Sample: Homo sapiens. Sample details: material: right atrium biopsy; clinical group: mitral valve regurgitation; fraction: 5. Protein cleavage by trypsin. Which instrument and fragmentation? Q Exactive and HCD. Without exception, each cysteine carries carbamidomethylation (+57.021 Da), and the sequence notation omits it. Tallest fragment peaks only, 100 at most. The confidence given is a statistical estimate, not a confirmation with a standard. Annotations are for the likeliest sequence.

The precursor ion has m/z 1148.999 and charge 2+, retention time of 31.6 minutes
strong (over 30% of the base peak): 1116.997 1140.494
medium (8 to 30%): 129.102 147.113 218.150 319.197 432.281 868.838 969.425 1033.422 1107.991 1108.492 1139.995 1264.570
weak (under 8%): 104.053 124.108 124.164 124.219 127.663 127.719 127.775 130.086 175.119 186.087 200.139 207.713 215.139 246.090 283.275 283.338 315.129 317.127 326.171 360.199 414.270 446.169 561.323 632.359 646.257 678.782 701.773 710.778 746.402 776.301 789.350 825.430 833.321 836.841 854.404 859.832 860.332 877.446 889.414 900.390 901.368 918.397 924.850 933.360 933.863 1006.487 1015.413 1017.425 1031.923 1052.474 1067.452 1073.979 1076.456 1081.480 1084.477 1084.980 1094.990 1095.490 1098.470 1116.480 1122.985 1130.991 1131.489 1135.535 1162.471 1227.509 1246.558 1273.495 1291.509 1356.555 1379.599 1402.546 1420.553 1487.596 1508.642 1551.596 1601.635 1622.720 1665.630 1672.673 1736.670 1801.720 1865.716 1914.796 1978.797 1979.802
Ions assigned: [(147.113, "y1 +K"), (218.150, "y2 +A"), (319.197, "y3 +T"), (432.281, "y4 +L"), (561.323, "y5 +E"), (632.359, "y6 +A"), (746.402, "y7 +N"), (877.446, "y8 +M"), (1006.487, "y9 +E"), (1135.535, "y10 +E"), (1264.570, "y11 +E"), (1379.599, "y12 +D"), (1508.642, "y13 +E"), (889.414, "y15++ +RL"), (1084.477, "y18++ +M[Oxidation]NE"), (789.350, "b6"), (918.397, "b7 +E"), (1033.422, "b8 +D"), (1162.471, "b9 +E"), (1291.509, "b10 +E"), (646.257, "b10++"), (1420.553, "b11 +E"), (710.778, "b11++"), (1551.596, "b12 +M"), (776.301, "b12++"), (1665.630, "b13 +N"), (833.321, "b13++"), (1736.670, "b14 +A"), (868.838, "b14++"), (1865.716, "b15 +E"), (933.360, "b15++"), (1978.797, "b16 +L"), (129.102, "y1-H2O"), (130.086, "y1-NH3"), (200.139, "y2-H2O"), (414.270, "y4-H2O"), (1246.558, "y11-H2O"), (1052.474, "y18-CH4SO++"), (854.404, "b7-CH4SO"), (900.390, "b7-H2O"), (901.368, "b7-NH3"), (969.425, "b8-CH4SO"), (1015.413, "b8-H2O"), (1098.470, "b9-CH4SO"), (1227.509, "b10-CH4SO"), (1273.495, "b10-H2O"), (1356.555, "b11-CH4SO"), (1402.546, "b11-H2O"), (701.773, "b11-H2O++"), (1487.596, "b12-CH4SO"), (1601.635, "b13-CH4SO"), (1672.673, "b14-CH4SO"), (859.832, "b14-H2O++"), (860.332, "b14-NH3++"), (1801.720, "b15-CH4SO"), (924.850, "b15-NH3++"), (1914.796, "b16-CH4SO"), (1116.997, "parent-CH4SO++"), (1139.995, "parent-H2O++"), (1140.494, "parent-NH3++"), (186.087, "NA internal"), (215.139, "LT internal"), (246.090, "MN internal"), (315.129, "NAE internal"), (317.127, "MNA internal"), (446.169, "EMNA internal"), (104.053, "imm. M"), (933.863, "b15++ isotope"), (1084.980, "y18++ isotope"), (1979.802, "b16 isotope")]
Plausible peptides:
* EM[Oxidation]NERLEDEEEMNAELTAK - 0.99
Theoretical neutral mass: 2295.9835 Da
Bonds covered: 15 of 18
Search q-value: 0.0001